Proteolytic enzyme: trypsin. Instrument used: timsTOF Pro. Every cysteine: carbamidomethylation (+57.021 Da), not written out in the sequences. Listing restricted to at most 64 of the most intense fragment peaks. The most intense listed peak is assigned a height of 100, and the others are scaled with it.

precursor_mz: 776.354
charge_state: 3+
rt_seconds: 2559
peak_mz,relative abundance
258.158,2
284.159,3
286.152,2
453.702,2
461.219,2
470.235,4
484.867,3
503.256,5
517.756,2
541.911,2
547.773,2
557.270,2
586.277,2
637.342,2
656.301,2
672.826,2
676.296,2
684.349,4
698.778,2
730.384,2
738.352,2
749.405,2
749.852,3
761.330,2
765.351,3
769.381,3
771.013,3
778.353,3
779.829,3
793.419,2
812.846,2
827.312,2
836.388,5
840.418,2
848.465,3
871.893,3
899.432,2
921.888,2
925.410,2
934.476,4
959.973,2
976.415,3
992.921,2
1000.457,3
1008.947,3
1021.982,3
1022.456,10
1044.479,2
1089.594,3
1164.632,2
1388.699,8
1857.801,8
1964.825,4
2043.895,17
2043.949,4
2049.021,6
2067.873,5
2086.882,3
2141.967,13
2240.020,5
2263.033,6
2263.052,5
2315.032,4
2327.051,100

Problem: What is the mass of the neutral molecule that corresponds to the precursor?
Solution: First m/z − 1.00728, then × 3: 2326.040 Da.

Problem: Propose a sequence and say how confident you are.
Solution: SPVWDALGAHFYAM[Oxidation]DFAAADR, 99%

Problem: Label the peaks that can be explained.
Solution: b(3) at 284.159, b(4) at 470.235, y(5) at 503.256, b(10)++ at 517.756, b(6) at 656.301, b(12)++ at 672.826, y(7) at 765.351, b(7) at 769.381, y(14)++ at 779.829, y(15)++ at 836.388, y(16)++ at 871.893, y(18)++ at 1022.456, y(17) at 1857.801, y(18) at 2043.895, y(20) at 2240.020, parent at 2327.051

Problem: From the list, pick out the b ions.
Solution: b3, b4, b6, b7, b10 and b12.

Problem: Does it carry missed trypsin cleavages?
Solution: None.

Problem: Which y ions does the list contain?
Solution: y5, y7, y14, y15, y16, y17, y18 and y20.